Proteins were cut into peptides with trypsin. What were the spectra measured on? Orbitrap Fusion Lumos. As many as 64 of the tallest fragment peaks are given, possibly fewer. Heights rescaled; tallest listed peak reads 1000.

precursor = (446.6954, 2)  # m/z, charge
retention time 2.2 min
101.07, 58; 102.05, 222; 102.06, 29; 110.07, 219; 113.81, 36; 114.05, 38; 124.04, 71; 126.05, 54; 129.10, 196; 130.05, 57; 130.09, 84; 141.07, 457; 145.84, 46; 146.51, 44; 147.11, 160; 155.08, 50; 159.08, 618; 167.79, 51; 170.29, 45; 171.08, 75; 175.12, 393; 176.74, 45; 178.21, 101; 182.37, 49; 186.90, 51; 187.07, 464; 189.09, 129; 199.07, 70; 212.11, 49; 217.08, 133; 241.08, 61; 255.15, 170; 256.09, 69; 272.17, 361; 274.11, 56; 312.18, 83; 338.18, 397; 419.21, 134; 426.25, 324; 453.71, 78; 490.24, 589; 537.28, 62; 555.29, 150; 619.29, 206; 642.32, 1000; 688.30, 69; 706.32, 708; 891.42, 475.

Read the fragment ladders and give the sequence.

Precursor m/z 446.6954 at 2+ works out to 891.376 Da neutral mass.

The y ladder begins at 19.018 (water plus a proton) and is read from the C-terminus:
y1 175.12: +156.10 = R
y2 272.17: +97.05 = P
y3 419.21: +147.04 = M(+15.99)
y4 490.24: +71.03 = A
y5 619.29: +129.05 = E
y6 706.32: +87.03 = S
Mass difference, last y ion to MH+: 186.06 = a mass that would fit W, or A + D, or E + G

b series, read from the N-terminus, starting from a proton (1.007):
b 187.07: +186.06 = a mass that would fit W, or A + D, or E + G
b 274.11: +87.04 = S

Reading, N- to C-terminus: <gap 186.06>SEAM(ox)PR (unresolved stretches are given as masses).

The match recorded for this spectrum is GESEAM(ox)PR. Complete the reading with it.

Gap 186.06 -> GE (186.064)
Calculated mass 891.376 Da; observed 891.376 Da.

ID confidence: very strong
Annotated peaks: 642.32 y6-CH4SO+ | 706.32 y6+ | 159.08 a2+ | 490.24 y4+ | 187.07 b2+ | 175.12 y1+ | 272.17 y2+ | 426.25 y4-CH4SO+ | 102.05 imm E | 619.29 y5+ | 255.15 y2-NH3+ | 555.29 y5-CH4SO+ | 419.21 y3+ | 217.08 internal ES | 189.09 internal ES-CO | 199.07 internal ES-H2O | 256.09 b3-H2O+ | 688.30 y6-H2O+ | 274.11 b3+